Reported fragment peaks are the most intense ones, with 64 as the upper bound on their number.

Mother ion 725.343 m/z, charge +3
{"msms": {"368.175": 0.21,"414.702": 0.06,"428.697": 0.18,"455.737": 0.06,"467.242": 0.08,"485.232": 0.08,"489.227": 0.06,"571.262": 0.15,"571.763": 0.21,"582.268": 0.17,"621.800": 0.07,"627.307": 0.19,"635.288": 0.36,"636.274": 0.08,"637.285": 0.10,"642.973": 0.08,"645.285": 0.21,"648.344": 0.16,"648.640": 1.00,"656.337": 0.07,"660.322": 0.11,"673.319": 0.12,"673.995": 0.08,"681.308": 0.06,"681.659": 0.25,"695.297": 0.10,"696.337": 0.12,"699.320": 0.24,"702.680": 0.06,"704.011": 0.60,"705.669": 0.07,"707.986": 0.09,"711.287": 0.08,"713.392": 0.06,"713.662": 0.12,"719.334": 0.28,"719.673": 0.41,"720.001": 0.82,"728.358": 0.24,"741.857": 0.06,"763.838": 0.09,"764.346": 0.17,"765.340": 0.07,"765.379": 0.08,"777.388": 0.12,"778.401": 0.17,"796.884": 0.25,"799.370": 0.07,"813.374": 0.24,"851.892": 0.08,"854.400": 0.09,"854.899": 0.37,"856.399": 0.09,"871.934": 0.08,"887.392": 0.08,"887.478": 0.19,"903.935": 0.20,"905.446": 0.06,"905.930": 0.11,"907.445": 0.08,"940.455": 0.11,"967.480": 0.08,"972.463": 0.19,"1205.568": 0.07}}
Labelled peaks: 368.18 is b3, 428.70 is b7²⁺, 467.24 is b4, 485.23 is b8²⁺, 571.26 is b10²⁺, 582.27 is b5, 635.29 is b11²⁺, 648.34 is y5, 648.64 is y16³⁺, 699.32 is b12²⁺, 704.01 is p-CH4SO³⁺, 713.39 is y6-CH4SO, 719.33 is b6, 719.67 is p-NH3³⁺, 720.00 is p-NH3³⁺ isotope, 728.36 is y12²⁺, 763.84 is b13²⁺, 777.39 is y6, 796.88 is y13²⁺, 813.37 is b14²⁺, 854.40 is y14²⁺, 856.40 is b7, 871.93 is y15-CH4SO²⁺, 903.94 is y15²⁺, 905.45 is y7, 940.46 is y16-CH4SO²⁺, 972.46 is y16²⁺, 1205.57 is y10
Proposed peptides:
* MVHVDHHLGDQQEVM[Oxidation]LNR: 99%
Explained intensity: 62%; Bonds covered: 12 of 17; Observed mass: 2173.007 Da; Order not fixed by the main ion series: M1-V2, G9-D10, M15-R18

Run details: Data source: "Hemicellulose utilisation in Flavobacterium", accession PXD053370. Organism of origin: Flavobacterium sp. F52. Recorded for this sample: strain: DSM2064 (UW101); material: whole cells; medium: minimal A medium with xyloglucan. Digestion of the proteins employed trypsin. What were the spectra measured on? Orbitrap Fusion.